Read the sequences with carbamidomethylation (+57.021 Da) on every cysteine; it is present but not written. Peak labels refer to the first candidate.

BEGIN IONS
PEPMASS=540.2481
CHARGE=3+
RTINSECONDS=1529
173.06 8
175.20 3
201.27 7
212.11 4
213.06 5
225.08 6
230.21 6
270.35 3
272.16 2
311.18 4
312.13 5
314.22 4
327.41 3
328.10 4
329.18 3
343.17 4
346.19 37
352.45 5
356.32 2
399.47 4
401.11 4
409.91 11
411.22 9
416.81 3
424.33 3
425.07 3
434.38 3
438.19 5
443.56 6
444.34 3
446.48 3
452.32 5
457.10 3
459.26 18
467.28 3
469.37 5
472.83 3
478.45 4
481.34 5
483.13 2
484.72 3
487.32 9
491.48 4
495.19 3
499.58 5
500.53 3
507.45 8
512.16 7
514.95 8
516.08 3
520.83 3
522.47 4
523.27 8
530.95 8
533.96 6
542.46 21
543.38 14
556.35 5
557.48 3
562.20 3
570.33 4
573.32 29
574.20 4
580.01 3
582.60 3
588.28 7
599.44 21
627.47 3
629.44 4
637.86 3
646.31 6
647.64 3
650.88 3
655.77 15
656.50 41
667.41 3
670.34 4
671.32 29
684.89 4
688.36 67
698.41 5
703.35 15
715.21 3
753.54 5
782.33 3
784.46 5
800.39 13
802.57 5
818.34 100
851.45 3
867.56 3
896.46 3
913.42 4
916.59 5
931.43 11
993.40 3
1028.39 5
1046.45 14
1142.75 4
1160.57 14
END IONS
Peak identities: 175.20: y1; 346.19: y3; 459.26: y4; 573.32: y5; 688.36: y6; 173.06: b2; 487.32: b5; 588.28: b6; 703.35: b7; 818.34: b8; 409.91: b8(2+); 931.43: b9; 1046.45: b10; 1160.57: b11; 272.16: y2-NH3; 556.35: y5-NH3; 670.34: y6-H2O; 671.32: y6-NH3; 507.45: y9-H2O(2+); 800.39: b8-H2O; 913.42: b9-H2O; 514.95: b10-H2O(2+); 574.20: y5 13C
Peptide matches:
1. N(deam)GKGETDDIDNLGNR | 98%
Molecular formula: C63H103N21O29
Mass error: -0.4 ppm
Share of listed intensity explained: 51%
Cleavages seen: 10 of 14
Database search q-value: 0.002
Order taken from the database: N1-G2, K3-E5, G13-N14

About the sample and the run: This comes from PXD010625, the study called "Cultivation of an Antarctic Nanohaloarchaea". Digestion was done with trypsin. The experiment used Orbitrap Fusion Lumos as its mass spectrometer. MS2 resolution: low (0.5 m/z tolerance).